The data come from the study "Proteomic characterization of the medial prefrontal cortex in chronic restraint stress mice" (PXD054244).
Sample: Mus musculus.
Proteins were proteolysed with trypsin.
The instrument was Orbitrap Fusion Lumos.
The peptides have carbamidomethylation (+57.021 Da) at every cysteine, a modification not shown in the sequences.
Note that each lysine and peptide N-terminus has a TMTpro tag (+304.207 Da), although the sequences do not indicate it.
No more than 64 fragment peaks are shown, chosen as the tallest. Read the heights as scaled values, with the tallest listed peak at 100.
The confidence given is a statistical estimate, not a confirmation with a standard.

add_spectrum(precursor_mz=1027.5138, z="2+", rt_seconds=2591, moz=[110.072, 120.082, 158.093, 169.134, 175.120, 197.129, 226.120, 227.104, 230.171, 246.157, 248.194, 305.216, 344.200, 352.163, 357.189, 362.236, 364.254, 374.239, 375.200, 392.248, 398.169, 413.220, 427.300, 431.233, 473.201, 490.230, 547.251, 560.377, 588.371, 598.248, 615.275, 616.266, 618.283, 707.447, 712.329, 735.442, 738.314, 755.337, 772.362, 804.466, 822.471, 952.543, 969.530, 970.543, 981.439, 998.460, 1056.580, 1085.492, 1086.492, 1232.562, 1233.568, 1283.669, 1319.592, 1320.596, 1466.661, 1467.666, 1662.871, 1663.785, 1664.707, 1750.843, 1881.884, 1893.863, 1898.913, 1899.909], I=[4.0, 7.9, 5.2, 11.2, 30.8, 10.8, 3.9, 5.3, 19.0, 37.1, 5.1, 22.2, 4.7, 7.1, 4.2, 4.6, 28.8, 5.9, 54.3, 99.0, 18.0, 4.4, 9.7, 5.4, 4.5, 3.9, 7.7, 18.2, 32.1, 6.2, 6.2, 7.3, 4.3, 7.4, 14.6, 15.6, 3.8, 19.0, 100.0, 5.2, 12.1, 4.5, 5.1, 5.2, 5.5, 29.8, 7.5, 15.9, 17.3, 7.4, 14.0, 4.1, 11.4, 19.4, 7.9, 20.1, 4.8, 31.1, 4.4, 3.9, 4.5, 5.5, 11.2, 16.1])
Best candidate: SPVFSFSPEPGAGDEAR
Estimated confidence: very high
Lower-ranked matches: none
Mods: only the fixed ones; Precursor mass error: +2.6 ppm; Backbone bonds with an ion: 13 of 16; Species: Mus musculus
Identified fragments: y1 at 175.120, y2 at 246.157, y3 at 375.200, y4 at 490.230, y5 at 547.251, y6 at 618.283, y8 at 772.362, y10 at 998.460, y11 at 1085.492, y12 at 1232.562, y13 at 1319.592, y14 at 1466.661, b1 at 392.248, b3 at 588.371, b4 at 735.442, b5 at 822.471, b7 at 1056.580, y1-NH3 at 158.093, y3-H2O at 357.189, y4-NH3 at 473.201, y8-NH3 at 755.337, y10-NH3 at 981.439, b5-H2O at 804.466, a1 at 364.254, a3 at 560.377, a4 at 707.447, internal-PV-CO at 169.134, internal-PV at 197.129, internal-PGA at 226.120, internal-PE at 227.104, internal-PVF at 344.200, internal-PGAGD at 398.169, internal-PVFS at 431.233, F immonium at 120.082, tag ion at 305.216, y11 isotope at 1086.492